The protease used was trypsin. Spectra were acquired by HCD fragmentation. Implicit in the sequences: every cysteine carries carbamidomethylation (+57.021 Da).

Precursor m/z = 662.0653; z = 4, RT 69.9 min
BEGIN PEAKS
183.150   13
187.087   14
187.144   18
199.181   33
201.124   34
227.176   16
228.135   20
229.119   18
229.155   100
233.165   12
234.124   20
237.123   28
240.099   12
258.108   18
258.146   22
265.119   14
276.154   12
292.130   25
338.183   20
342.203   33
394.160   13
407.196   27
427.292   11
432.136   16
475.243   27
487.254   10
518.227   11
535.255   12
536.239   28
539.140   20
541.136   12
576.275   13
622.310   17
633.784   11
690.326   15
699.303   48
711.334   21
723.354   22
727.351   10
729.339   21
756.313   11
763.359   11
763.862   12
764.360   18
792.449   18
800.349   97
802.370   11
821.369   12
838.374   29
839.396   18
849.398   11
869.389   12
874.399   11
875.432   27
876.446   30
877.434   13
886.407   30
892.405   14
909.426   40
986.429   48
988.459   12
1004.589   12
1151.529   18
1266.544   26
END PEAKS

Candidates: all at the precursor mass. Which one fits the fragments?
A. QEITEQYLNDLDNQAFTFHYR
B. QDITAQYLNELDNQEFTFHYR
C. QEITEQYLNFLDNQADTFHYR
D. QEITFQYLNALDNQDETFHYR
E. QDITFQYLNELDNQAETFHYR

Result: C, QEITEQYLNFLDNQADTFHYR.

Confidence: 0.99
Fragment annotation: 909.43 y7, 838.37 y6, 475.24 y3, 1266.54 y10, 723.35 y5, 729.34 b6, 711.33 b6-H2O, 338.18 y2, 258.11 b2, 1151.53 y9, 764.36 y12 2+ iso1, 622.31 y4, 690.33 y11 2+, 892.41 b7, 877.43 y14 2+, 576.28 y9 2+, 763.86 y12 2+, 988.46 b8-NH3, 240.10 b2-H2O, 821.37 y6-NH3, 633.78 y10 2+, 874.40 b7-H2O
Likely co-fragmented peptide: ILDINSDDLWTYEMEK/3 at m/z 662.32, with 227.18 b2, 276.15 y2, 342.20 b3, 407.20 y3, 536.24 y4, 699.30 y5, 800.35 y6, 986.43 y7